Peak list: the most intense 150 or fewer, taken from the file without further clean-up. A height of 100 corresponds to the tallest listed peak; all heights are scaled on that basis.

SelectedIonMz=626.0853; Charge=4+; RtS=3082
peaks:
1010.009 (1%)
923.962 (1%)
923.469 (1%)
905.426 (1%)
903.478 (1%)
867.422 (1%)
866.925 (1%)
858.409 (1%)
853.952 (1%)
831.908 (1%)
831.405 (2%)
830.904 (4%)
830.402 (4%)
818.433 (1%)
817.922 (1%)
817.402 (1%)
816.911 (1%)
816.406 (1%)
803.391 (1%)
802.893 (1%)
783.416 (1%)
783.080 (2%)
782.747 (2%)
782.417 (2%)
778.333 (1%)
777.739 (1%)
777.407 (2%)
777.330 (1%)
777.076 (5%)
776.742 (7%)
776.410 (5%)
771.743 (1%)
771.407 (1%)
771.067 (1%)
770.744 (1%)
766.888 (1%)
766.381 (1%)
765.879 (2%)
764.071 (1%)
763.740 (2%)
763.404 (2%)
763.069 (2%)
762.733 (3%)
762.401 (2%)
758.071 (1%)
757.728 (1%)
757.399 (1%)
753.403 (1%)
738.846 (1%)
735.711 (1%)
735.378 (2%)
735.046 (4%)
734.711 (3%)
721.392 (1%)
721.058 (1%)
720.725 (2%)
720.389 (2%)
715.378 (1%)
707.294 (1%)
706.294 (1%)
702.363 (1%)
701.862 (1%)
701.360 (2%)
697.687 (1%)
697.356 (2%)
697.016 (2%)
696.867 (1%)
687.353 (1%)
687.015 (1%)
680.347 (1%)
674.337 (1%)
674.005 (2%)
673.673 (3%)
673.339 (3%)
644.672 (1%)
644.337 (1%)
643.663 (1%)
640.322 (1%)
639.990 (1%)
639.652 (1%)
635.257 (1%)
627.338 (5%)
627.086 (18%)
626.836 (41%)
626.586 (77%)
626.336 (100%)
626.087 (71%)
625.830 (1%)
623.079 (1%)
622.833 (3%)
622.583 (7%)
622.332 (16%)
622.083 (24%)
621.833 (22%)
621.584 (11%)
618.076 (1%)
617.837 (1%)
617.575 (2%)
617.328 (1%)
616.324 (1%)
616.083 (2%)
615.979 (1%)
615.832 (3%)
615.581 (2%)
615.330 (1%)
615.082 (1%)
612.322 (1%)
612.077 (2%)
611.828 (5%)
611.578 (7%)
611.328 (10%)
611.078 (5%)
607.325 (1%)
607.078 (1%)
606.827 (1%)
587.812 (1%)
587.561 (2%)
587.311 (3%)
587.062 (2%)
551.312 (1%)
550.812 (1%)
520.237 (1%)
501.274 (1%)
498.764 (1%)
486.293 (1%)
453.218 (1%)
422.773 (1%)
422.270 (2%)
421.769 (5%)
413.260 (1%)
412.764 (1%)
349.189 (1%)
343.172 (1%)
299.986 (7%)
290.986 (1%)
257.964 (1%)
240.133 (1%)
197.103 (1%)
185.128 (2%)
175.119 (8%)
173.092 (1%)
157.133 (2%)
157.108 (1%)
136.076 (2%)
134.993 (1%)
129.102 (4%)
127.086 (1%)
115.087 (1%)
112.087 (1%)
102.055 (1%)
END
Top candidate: GREPTRVAELYEEELRELRR 99%
PTMs: none
Molecular formula: C106H177N35O35
Calculated mass: 2500.3146 Da
Bonds covered: 11 of 19
From protein: Desmin (DES, P17661)
Taxon: Homo sapiens
Observed mass: 2500.312 Da
Ions assigned:
102.055 immonium E
112.087 immonium R-17
136.076 immonium Y
157.108 y1-18
175.119 y1
197.103 b2-17
343.172 b3
349.189 b6^2
412.764 y6-18^2
413.260 y6-17^2
421.769 y6^2
422.270 y6^2 M+1
422.773 y6^2 M+2
486.293 y7^2
498.764 b9^2
550.812 y8^2
551.312 y8^2 M+1
606.827 y9-17^2
607.325 y9-17^2 M+1
611.828 y19^4
612.077 y19^4 M+1
615.330 y9^2
621.584 prec-18^4
621.833 prec-17^4
622.083 prec-17^4 M+1
622.332 prec-17^4 M+2
622.583 prec-17^4 M+3
626.087 prec^4
626.336 prec^4 M+1
626.586 prec^4 M+2
626.836 prec^4 M+3
643.663 b16^3
680.347 b6-17
696.867 y10^2
701.360 b12^2
701.862 b12^2 M+1
702.363 b12^2 M+2
720.389 y17^3
720.725 y17^3 M+1
721.058 y17^3 M+2
721.392 y17^3 M+3
753.403 y11^2
765.879 b13^2
766.381 b13^2 M+1
766.888 b13^2 M+2
776.410 b19^3
776.742 b19^3 M+1
777.076 b19^3 M+2
777.407 b19^3 M+3
830.402 b14^2
830.904 b14^2 M+1
831.405 b14^2 M+2
831.908 b14^2 M+3

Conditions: The sample was sourced from Homo sapiens. Experimental condition: run type: fraction series; material: ureter tissue; clinical group: healthy; extract: whole tissue protein extract, OFFGel isoelectric focusing prefractionation, tryptic digest; method: Q Exactive, 120 min reversed-phase gradient, DDA; fraction: OFFGel fraction 2. Peptides were generated by digestion with trypsin. Fragmentation method: HCD.